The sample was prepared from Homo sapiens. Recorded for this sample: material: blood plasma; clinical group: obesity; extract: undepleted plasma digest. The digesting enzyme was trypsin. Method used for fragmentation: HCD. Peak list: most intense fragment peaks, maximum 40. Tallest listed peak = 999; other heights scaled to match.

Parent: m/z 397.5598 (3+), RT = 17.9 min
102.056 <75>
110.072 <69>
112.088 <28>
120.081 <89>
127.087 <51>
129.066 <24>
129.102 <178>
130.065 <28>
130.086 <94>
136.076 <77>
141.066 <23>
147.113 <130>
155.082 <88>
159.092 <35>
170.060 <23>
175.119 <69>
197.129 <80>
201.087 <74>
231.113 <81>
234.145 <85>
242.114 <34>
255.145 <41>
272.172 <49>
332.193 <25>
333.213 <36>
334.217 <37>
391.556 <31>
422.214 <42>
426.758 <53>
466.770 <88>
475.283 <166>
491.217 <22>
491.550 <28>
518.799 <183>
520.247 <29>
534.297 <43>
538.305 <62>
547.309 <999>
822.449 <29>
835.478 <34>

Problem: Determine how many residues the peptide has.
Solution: It contains 11 residues.

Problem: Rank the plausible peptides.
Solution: PGSPPREVVPR
Match probability: 0.99

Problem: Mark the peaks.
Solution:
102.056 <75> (Imm-E)
110.072 <69> (?)
112.088 <28> (Imm-R-NH3)
120.081 <89> (?)
127.087 <51> (a2)
129.066 <24> (?)
129.102 <178> (?)
130.065 <28> (?)
130.086 <94> (?)
136.076 <77> (?)
141.066 <23> (?)
147.113 <130> (?)
155.082 <88> (b2)
159.092 <35> (?)
170.060 <23> (?)
175.119 <69> (y1)
197.129 <80> (internal VP)
201.087 <74> (?)
231.113 <81> (?)
234.145 <85> (?)
242.114 <34> (b3)
255.145 <41> (y2-NH3)
272.172 <49> (y2)
332.193 <25> (?)
333.213 <36> (?)
334.217 <37> (?)
391.556 <31> (prec-H2O+++)
422.214 <42> (?)
426.758 <53> (y7++)
466.770 <88> (y8-NH3++)
475.283 <166> (y8++)
491.217 <22> (?)
491.550 <28> (?)
518.799 <183> (y9++)
520.247 <29> (?)
534.297 <43> (?)
538.305 <62> (y10-H2O++)
547.309 <999> (y10++)
822.449 <29> (?)
835.478 <34> (y7-NH3)

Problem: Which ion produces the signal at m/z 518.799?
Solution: Identity of m/z 518.799: y9++ - the last 9 residues (SPPREVVPR), charge 2+.

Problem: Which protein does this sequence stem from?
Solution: Fibronectin (FN1, P02751), residues 2031 to 2041.